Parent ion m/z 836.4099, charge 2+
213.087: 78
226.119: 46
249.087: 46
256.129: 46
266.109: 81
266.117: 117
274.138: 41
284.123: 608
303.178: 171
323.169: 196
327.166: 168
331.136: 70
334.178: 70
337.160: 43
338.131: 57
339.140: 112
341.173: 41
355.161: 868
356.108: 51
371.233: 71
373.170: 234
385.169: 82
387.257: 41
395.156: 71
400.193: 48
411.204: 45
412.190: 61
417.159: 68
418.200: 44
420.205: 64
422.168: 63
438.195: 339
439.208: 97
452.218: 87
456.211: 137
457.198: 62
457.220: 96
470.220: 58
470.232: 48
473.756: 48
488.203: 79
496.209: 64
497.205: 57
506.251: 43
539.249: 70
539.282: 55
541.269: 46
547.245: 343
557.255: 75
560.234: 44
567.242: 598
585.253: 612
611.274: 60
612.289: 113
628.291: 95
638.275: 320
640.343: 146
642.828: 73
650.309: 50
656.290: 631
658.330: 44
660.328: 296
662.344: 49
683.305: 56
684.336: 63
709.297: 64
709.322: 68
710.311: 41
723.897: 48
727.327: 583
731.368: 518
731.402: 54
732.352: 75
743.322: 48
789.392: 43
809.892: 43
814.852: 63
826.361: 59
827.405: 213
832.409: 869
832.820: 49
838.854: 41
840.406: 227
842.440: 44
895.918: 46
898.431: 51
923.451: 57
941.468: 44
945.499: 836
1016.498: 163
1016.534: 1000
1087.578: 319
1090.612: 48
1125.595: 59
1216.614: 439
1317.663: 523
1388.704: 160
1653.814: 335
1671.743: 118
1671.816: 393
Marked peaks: b2 213.087 | a3 256.129 | b3-H2O 266.117 | b3 284.123 | y3 303.178 | a4 327.166 | b4 355.161 | AATE internal 373.170 | y4-H2O 400.193 | y4 418.200 | b5-H2O 438.195 | b5 456.211 | y5 547.245 | a6 557.255 | b6-H2O 567.242 | b6 585.253 | a7 628.291 | b7-H2O 638.275 | b7 656.290 | y6 660.328 | b8-H2O 709.322 | b8 727.327 | y7 731.368 | prec-H2O 2+ 827.405 | y8 832.409 | b9 840.406 | b10-H2O 923.451 | b10 941.468 | y9 945.499 | y10 1016.534 | y11 1087.578 | b12 1125.595 | y12 1216.614 | y13 1317.663 | y14 1388.704 | prec 1671.816
Proposed peptide: DPAATEAALTALEDGAR
Certainty: 99%
Molecular formula: C69H114N20O28; Cleavages seen: 13 of 16; Protein: Methylmalonyl-CoA mutase (CCNA_02459, A0A0H3C9U4); Taxon: Caulobacter vibrioides; Order taken from the database: D1-P2, G15-R17

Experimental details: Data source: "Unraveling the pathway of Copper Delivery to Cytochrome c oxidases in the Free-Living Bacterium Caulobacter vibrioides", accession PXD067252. The sample derives from Caulobacter vibrioides NA1000. Recorded for this sample: strain: NA1000; material: whole cells. The proteins had been digested by trypsin. The spectra were recorded on timsTOF Pro.